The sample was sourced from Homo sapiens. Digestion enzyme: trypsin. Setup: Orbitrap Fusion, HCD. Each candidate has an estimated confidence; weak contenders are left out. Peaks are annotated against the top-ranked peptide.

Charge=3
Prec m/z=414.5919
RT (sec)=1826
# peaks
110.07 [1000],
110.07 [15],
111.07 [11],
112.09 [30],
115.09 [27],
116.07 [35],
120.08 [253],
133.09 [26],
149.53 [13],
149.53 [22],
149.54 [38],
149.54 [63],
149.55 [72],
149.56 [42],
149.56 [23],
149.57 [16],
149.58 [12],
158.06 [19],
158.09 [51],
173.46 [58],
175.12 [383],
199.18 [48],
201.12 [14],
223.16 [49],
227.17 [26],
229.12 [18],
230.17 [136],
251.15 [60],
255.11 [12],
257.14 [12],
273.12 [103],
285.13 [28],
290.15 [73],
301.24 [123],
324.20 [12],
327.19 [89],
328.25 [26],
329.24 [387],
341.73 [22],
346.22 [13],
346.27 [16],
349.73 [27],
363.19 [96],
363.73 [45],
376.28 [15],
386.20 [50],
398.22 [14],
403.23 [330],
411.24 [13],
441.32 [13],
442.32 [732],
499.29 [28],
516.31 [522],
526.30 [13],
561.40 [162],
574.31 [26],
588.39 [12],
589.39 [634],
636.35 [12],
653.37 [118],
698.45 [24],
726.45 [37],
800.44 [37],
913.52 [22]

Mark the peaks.
175.12 is y1 +R, 290.15 is y2 +D, 403.23 is y3 +L, 516.31 is y4 +L, 653.37 is y5 +H, 327.19 is y5^2, 800.44 is y6 +F, 913.52 is y7 +L, 329.24 is b1 +[+229.1629]-V, 442.32 is b2 +L, 589.39 is b3 +F, 726.45 is b4 +H, 363.73 is b4^2, 158.09 is y1-17, 273.12 is y2-17, 386.20 is y3-17, 499.29 is y4-17, 636.35 is y5-17, 301.24 is a1, 561.40 is a3, 698.45 is a4, 199.18 is int. LL-28, 201.12 is int. LD-28, 223.16 is int. HL-28, 227.17 is int. LL, 229.12 is int. LD, 251.15 is int. HL, 257.14 is int. FH-28, 285.13 is int. FH, 398.22 is int. LFH, 110.07 is H immonium, 112.09 is R-17 immonium, 120.08 is F immonium, 230.17 is intact tag

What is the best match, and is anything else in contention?
- [+229.1629]-VLFHLLDR - 0.99

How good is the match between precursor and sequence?
The calculated m/z is 414.5904, so the error is +3.5 ppm.

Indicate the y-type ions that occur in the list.
y1, y2, y3, y4, y5, y6 and y7.

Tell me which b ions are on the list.
b1, b2, b3 and b4.